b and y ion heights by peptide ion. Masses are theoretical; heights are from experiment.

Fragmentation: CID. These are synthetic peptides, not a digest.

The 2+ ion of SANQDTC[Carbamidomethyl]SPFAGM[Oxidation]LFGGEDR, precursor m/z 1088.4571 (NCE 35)
401.18 ... 30 b4
419.19 ... 30 y3
476.21 ... 90 y4
516.20 ... 80 b5
533.23 ... 450 y5
534.74 ... 20 y10^2
617.25 ... 60 b6
656.80 ... 20 y12^2
680.30 ... 350 y6
777.28 ... 80 b7
780.33 ... 10 y14^2
793.38 ... 310 y7
830.86 ... 50 y15^2
864.32 ... 150 b8
888.37 ... 20 y16^2
940.42 ... 100 y8
952.40 ... 100 y17^2
961.37 ... 20 b9
997.44 ... 759 y9
1009.42 ... 260 y18^2
1044.94 ... 30 y19^2
1068.48 ... 410 y10
1108.44 ... 60 b10
1179.47 ... 200 b11
1215.55 ... 70 y11
1236.49 ... 30 b12
1312.60 ... 999 y12
1383.53 ... 70 b13
1399.63 ... 490 y13
1496.61 ... 120 b14
1559.66 ... 180 y14
1643.68 ... 160 b15
1660.71 ... 160 y15
1700.70 ... 30 b16
1757.73 ... 20 b17
1775.74 ... 90 y16
1886.77 ... 30 b18

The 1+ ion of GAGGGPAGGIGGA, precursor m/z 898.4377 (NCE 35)
300.13 ... 10 b5
374.20 ... 20 y5
397.18 ... 30 b6
431.22 ... 70 y6
468.22 ... 110 b7
525.24 ... 110 b8
582.26 ... 140 b9
599.31 ... 500 y8
656.34 ... 390 y9
695.35 ... 999 b10
713.36 ... 210 y10
752.37 ... 569 b11
770.38 ... 859 y11
809.39 ... 599 b12
841.42 ... 40 y12

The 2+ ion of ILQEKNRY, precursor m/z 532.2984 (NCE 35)
227.18 ... 200 b2
290.66 ... 50 y4^2
338.18 ... 117 y2
355.23 ... 133 b3
419.21 ... 466 y6^2
441.76 ... 366 b7^2
452.23 ... 433 y3
475.76 ... 999 y7^2
484.28 ... 150 b4
580.32 ... 416 y4
612.37 ... 33 b5
709.36 ... 633 y5
726.41 ... 17 b6
837.42 ... 716 y6
950.51 ... 67 y7

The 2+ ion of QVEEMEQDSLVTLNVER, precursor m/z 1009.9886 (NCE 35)
304.16 ... 20 y2
403.23 ... 60 y3
486.22 ... 30 b4
517.27 ... 340 y4
617.26 ... 20 b5
630.36 ... 170 y5
731.40 ... 999 y6
746.30 ... 40 b6
767.38 ... 10 y13^2
830.47 ... 360 y7
831.90 ... 120 y14^2
874.36 ... 50 b7
896.43 ... 40 y15^2
943.56 ... 100 y8
945.96 ... 50 y16^2
989.39 ... 70 b8
1030.59 ... 140 y9
1076.42 ... 20 b9
1145.62 ... 130 y10
1189.50 ... 100 b10
1273.67 ... 150 y11
1288.57 ... 330 b11
1389.62 ... 50 b12
1402.72 ... 120 y12
1502.70 ... 90 b13
1533.76 ... 50 y13
1616.75 ... 30 b14
1662.80 ... 30 y14
1715.82 ... 20 b15
1791.84 ... 40 y15
1844.86 ... 20 b16

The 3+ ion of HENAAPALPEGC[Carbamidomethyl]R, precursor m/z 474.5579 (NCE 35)
262.12 ... 20 b5^2
309.64 ... 999 y5^2
310.64 ... 50 b6^2
346.16 ... 240 b7^2
366.18 ... 60 y6^2
392.17 ... 40 y3
402.70 ... 979 b8^2
450.22 ... 240 y8^2
451.23 ... 20 b9^2
452.19 ... 30 b4
515.75 ... 20 b10^2
521.21 ... 30 y4
523.23 ... 140 b5
618.27 ... 839 y5
620.28 ... 20 b6
691.32 ... 320 b7
731.35 ... 20 y6
802.39 ... 10 y7
804.40 ... 370 b8
899.44 ... 20 y8

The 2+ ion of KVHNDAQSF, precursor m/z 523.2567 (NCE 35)
166.09 ... 62 y1
228.17 ... 62 b2
253.12 ... 375 y2
365.23 ... 219 b3
397.20 ... 250 b7^2
440.72 ... 999 b8^2
452.21 ... 125 y4
459.21 ... 62 y8^2
479.27 ... 156 b4
594.30 ... 125 b5
665.34 ... 156 b6
681.28 ... 125 y6
793.40 ... 656 b7
818.34 ... 187 y7
880.43 ... 125 b8
917.41 ... 187 y8

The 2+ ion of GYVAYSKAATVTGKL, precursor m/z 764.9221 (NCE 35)
221.09 ... 60 b2
260.20 ... 80 y2
317.22 ... 170 y3
320.16 ... 300 b3
385.20 ... 40 b7^2
391.20 ... 260 b4
418.27 ... 380 y4
420.72 ... 10 b8^2
444.78 ... 30 y9^2
456.23 ... 30 b9^2
488.30 ... 70 y10^2
506.76 ... 20 b10^2
517.33 ... 170 y5
554.26 ... 220 b5
556.29 ... 20 b11^2
569.83 ... 220 y11^2
605.35 ... 729 y12^2
606.82 ... 80 b12^2
618.38 ... 470 y6
635.33 ... 70 b13^2
641.29 ... 240 b6
654.88 ... 599 y13^2
689.42 ... 330 y7
699.37 ... 500 b14^2
736.41 ... 110 y14^2
760.46 ... 10 y8
769.39 ... 40 b7
840.43 ... 250 b8
888.55 ... 380 y9
911.46 ... 569 b9
975.58 ... 999 y10
1012.51 ... 270 b10
1111.58 ... 659 b11
1138.65 ... 649 y11
1209.68 ... 400 y12
1212.63 ... 350 b12
1269.65 ... 310 b13
1308.75 ... 30 y13

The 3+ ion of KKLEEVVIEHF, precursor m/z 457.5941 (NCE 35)
166.09 ... 50 y1
185.64 ... 40 b3^2
250.17 ... 10 b4^2
273.14 ... 120 y4^2
303.15 ... 100 y2
314.69 ... 20 b5^2
322.67 ... 320 y5^2
364.22 ... 330 b6^2
370.28 ... 20 b3
372.21 ... 60 y6^2
413.76 ... 470 b7^2
432.19 ... 270 y3
436.73 ... 20 y7^2
470.30 ... 40 b8^2
499.32 ... 40 b4
534.82 ... 40 b9^2
545.27 ... 999 y4
603.35 ... 230 b10^2
621.84 ... 80 y10^2
628.37 ... 100 b5
644.34 ... 689 y5
727.43 ... 240 b6
743.41 ... 60 y6
826.50 ... 40 b7

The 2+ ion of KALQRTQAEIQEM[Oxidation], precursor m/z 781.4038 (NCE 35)
295.10 ... 118 y2
423.15 ... 118 y3
513.79 ... 88 b9^2
536.24 ... 147 y4
570.33 ... 176 b10^2
597.38 ... 147 b5
625.30 ... 147 y10^2
634.36 ... 588 b11^2
665.28 ... 59 y5
681.84 ... 118 y11^2
698.43 ... 999 b6
717.36 ... 176 y12^2
736.32 ... 118 y6
826.49 ... 264 b7
864.38 ... 29 y7
897.53 ... 264 b8
965.42 ... 59 y8
1026.57 ... 558 b9
1121.53 ... 88 y9
1139.65 ... 823 b10
1249.58 ... 59 y10
1267.71 ... 323 b11
1362.67 ... 29 y11
1396.75 ... 59 b12
1433.71 ... 59 y12

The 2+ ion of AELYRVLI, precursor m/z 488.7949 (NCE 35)
201.09 ... 250 b2
245.19 ... 110 y2
250.68 ... 20 y4^2
314.17 ... 130 b3
332.21 ... 40 y5^2
344.25 ... 70 y3
366.71 ... 110 b6^2
388.76 ... 330 y6^2
423.25 ... 999 b7^2
453.28 ... 130 y7^2
477.23 ... 230 b4
500.36 ... 140 y4
633.34 ... 160 b5
663.42 ... 290 y5
732.40 ... 200 b6
776.50 ... 460 y6
845.49 ... 539 b7